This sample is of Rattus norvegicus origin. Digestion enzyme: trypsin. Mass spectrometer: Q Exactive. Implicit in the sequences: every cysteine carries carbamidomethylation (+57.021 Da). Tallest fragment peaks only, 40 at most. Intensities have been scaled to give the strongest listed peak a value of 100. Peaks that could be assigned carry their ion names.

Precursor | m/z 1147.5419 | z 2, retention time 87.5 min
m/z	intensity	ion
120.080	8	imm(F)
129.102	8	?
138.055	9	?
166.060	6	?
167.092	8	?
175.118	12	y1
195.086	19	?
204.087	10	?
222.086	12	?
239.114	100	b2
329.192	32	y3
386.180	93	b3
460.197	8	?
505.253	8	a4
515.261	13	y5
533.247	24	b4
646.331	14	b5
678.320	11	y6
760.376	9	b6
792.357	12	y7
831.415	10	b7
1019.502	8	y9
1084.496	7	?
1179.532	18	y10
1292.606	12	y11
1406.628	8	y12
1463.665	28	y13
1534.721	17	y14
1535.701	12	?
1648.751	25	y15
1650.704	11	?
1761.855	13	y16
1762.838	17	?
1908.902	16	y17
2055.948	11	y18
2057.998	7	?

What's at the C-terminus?
It is arginine (R).

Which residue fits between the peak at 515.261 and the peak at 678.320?
A residue mass of 163.063, that of tyrosine (Y), matches the observed gap of 163.059.

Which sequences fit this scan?
THFFLNAGNLCNLNYGEGPR
Certainty: 99%
Not ruled out: -

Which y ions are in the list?
y1, y3, y5, y6, y7, y9, y10, y11, y12, y13, y14, y15, y16, y17 and y18.

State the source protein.
Sorting and assembly machinery component 50 homolog (Samm50, Q6AXV4), residues 393 to 412.

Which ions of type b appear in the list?
b2, b3, b4, b5, b6 and b7.

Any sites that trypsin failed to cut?
No site was missed.